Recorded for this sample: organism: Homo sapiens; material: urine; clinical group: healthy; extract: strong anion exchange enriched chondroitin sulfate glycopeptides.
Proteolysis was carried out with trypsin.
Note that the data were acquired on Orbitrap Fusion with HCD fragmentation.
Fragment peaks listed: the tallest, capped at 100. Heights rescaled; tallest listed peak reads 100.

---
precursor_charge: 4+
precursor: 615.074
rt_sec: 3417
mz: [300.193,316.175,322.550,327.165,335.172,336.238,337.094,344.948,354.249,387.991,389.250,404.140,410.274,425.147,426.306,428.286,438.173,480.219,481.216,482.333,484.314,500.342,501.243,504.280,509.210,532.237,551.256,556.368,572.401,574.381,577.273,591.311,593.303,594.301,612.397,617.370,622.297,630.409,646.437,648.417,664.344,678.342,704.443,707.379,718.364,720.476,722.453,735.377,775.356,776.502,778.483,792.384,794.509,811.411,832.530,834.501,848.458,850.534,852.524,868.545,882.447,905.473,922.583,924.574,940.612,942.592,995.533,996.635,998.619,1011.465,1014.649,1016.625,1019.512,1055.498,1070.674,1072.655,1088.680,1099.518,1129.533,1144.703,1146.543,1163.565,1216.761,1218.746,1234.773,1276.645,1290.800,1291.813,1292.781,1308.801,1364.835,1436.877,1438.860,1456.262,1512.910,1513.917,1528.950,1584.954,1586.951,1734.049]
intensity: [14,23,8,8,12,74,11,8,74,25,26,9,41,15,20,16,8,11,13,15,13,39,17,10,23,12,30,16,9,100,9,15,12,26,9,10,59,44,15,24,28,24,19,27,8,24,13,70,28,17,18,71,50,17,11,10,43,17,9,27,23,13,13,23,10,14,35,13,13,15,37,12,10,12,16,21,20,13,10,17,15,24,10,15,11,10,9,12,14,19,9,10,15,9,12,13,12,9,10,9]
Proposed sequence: SVLAADNHLIFIGSNINSSDKNK 90%
Modifications: none
Molecular formula: C106H173N31O36
Matched intensity: 13%
Cleavages seen: 10 of 22
Precursor neutral mass: 2456.267 Da
Residues whose order the peaks leave open: S1-L3, A4-F11, G13-S14, K21-K23
Fragment annotation: y7 792.384, y7-17 775.356, y3 389.250, y11 1163.565, y6 678.342, y5 591.311, y11-17 1146.543, b3 300.193, y8 905.473, y12 1276.645, y9 1019.512, y4 504.280